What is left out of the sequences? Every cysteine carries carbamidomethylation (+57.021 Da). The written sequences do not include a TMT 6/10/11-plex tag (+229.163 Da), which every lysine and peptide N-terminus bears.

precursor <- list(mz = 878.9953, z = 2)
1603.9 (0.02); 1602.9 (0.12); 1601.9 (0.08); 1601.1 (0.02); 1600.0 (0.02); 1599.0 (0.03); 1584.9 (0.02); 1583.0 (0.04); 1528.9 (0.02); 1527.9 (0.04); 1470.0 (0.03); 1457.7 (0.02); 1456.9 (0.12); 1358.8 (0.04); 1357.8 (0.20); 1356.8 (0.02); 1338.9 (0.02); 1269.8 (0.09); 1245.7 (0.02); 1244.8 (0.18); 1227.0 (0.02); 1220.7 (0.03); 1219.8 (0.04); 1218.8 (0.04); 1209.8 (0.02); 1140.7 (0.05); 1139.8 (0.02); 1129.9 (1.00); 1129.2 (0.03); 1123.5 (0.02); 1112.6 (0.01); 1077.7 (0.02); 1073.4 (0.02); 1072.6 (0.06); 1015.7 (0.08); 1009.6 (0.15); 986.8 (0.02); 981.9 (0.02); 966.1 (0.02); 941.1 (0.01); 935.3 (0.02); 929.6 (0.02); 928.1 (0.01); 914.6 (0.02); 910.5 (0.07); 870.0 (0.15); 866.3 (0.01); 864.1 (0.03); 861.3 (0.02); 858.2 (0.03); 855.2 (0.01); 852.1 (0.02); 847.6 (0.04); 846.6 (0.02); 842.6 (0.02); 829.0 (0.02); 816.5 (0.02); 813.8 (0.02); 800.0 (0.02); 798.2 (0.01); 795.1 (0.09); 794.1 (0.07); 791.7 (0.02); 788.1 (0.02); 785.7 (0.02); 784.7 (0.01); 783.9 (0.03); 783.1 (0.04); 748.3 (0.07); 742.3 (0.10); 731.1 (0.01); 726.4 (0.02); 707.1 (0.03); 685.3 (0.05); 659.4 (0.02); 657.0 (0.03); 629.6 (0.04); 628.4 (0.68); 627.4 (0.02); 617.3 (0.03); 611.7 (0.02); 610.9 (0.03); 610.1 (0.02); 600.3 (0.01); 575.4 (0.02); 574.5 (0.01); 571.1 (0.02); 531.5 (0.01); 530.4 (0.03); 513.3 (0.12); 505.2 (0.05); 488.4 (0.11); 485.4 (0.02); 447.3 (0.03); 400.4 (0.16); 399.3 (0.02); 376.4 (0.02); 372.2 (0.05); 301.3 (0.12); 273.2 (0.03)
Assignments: 273.2 = a1, 301.3 = b1, 372.2 = a2, 400.4 = b2, 488.4 = y4, 513.3 = b3, 617.3 = y5, 628.4 = b4, 629.6 = b4 13C, 685.3 = b5, 742.3 = b6, 748.3 = y6, 847.6 = y7, 870.0 = p-H2O++, 910.5 = b8, 1009.6 = b9, 1015.7 = y9, 1072.6 = y10, 1073.4 = y10 13C, 1129.9 = y11, 1140.7 = b10, 1244.8 = y12, 1245.7 = y12 13C, 1269.8 = b11, 1356.8 = b12, 1357.8 = y13, 1358.8 = y13 13C, 1456.9 = y14, 1457.7 = y14 13C, 1470.0 = b13, 1583.0 = b14
Best hit: AVLDGGPAVMESLLR
Match confidence: 99%
Monoisotopic mass: 1755.9756 Da | Share of listed intensity explained: 69% | Bond coverage: 13 of 14 | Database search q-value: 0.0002 | Protein: Eukaryotic translation initiation factor 3 subunit H (PAPYR_3760, A0ABQ8ULH4) | Residues: 377-391 | Protein's organism: Paratrimastix pyriformis | Order taken from the database: P7-A8

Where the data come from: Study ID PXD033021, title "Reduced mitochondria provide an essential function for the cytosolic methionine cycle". Taxonomy: Paratrimastix pyriformis. Sample details: material: cells; tmt channels: differential centrifugation subcellular fractions (LOPIT). Cleaved with trypsin. These are CID spectra acquired on Orbitrap Fusion. Fragment masses are of low resolution, good to about 0.5 m/z.